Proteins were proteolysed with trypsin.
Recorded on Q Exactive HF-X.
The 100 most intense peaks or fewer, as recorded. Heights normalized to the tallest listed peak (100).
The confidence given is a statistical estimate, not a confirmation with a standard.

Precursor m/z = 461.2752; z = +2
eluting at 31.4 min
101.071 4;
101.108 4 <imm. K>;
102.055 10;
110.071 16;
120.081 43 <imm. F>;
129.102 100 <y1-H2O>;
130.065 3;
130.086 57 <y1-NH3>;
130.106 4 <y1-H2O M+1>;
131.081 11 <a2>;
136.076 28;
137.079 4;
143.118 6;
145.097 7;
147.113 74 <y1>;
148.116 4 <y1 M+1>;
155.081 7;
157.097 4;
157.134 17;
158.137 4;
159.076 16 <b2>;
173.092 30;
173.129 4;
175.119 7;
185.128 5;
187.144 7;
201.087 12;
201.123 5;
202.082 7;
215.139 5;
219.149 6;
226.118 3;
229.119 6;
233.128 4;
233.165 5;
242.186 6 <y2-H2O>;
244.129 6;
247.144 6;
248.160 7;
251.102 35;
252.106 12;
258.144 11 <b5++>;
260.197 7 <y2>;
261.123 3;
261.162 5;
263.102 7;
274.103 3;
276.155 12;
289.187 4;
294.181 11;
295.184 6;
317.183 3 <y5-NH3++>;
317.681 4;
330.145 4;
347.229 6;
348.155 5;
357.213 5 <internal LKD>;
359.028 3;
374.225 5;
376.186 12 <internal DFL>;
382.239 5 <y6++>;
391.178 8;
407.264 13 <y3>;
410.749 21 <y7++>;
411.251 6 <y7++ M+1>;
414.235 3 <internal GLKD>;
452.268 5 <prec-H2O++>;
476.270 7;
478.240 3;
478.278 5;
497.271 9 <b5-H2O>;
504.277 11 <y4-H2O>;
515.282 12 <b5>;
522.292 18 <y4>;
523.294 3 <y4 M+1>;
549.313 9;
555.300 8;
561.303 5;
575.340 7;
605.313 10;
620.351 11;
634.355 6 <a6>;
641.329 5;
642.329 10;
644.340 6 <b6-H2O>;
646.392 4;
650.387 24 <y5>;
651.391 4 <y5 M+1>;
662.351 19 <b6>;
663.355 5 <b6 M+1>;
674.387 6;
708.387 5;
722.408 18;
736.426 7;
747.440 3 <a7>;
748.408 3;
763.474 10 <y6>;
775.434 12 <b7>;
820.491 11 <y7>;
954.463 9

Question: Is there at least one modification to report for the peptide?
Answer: Modifications to report: none.

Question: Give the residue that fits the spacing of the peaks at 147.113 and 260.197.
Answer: Observed difference: 113.084. Matching residue: leucine or isoleucine (L/I). Residue mass: 113.084.

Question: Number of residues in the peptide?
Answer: The peptide is 8 residues long.

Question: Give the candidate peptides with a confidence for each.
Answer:
1) TGLKDFLK, 0.99

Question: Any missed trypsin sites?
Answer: The missed-cleavage count is 1, with no cut after K4.

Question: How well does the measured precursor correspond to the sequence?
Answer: From the calculated m/z, 461.2738, an error of +3.0 ppm follows.